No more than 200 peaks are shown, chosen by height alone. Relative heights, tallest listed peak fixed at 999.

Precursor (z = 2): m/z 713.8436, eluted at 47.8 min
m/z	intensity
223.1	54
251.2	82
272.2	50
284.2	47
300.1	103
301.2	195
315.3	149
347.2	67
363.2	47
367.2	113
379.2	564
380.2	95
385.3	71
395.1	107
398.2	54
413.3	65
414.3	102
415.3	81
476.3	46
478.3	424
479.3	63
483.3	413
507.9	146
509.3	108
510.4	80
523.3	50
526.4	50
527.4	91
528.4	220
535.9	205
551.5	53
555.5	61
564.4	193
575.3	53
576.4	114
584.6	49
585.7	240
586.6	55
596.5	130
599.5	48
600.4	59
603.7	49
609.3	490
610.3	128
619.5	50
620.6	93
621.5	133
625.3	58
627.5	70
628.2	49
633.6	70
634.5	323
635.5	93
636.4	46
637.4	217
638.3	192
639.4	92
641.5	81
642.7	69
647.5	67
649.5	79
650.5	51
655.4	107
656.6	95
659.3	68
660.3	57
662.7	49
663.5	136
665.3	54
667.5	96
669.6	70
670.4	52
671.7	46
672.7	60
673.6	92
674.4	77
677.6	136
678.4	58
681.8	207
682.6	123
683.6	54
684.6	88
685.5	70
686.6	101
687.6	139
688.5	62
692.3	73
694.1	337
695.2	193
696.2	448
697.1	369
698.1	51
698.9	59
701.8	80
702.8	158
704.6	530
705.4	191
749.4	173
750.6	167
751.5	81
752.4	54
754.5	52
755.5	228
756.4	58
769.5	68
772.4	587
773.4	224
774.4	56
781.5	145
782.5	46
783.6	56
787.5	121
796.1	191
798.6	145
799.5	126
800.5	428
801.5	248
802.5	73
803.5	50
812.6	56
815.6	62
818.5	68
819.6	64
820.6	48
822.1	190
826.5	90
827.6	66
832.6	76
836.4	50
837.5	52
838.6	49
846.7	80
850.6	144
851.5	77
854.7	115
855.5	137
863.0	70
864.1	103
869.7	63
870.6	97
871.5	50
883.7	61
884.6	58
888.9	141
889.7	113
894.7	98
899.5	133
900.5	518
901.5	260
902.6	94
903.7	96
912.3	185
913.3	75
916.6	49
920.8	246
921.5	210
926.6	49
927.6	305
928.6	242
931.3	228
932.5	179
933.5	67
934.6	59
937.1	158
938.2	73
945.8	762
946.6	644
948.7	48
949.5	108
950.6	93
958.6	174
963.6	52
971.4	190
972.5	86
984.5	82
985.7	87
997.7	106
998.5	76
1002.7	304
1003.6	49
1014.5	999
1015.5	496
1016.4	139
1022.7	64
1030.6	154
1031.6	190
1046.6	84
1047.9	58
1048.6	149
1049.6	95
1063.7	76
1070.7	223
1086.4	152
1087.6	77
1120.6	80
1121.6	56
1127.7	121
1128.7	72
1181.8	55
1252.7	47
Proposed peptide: EGLINQYMVGM(+15.99)R - very strong, 99%
Mass error: -1.3 ppm; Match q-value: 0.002; Neutral mass: 1425.673 Da
Fragment assignments: 272.2 [a3] | 300.1 [b3] | 379.2 [y3] | 380.2 [y3 iso1] | 385.3 [a4] | 413.3 [b4] | 478.3 [y4] | 479.3 [y4 iso1] | 507.9 [y8^2+] | 509.3 [b5-H2O] | 527.4 [b5] | 564.4 [y9^2+] | 609.3 [y5] | 610.3 [y5 iso1] | 637.4 [b6-H2O] | 655.4 [b6] | 704.6 [p-H2O^2+] | 772.4 [y6] | 773.4 [y6 iso1] | 818.5 [b7] | 900.5 [y7] | 901.5 [y7 iso1] | 949.5 [b8] | 1014.5 [y8] | 1015.5 [y8 iso1] | 1048.6 [b9] | 1049.6 [b9 iso1] | 1127.7 [y9] | 1128.7 [y9 iso1]

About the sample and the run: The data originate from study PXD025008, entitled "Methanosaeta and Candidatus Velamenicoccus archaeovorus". Sample details: run type: fraction series; organism: Methanosaeta and Candidatus Velamenicoccus archaeovorus (enrichment culture); material: cells; medium: methanogenic medium with limonene as carbon source; extract: 10 000 S pellet (10kS cells); fraction: gel slice 04. Proteins were subjected to digestion with trypsin. Acquired on LTQ Orbitrap Velos with CID. Fragment masses are of low resolution, good to about 0.5 m/z.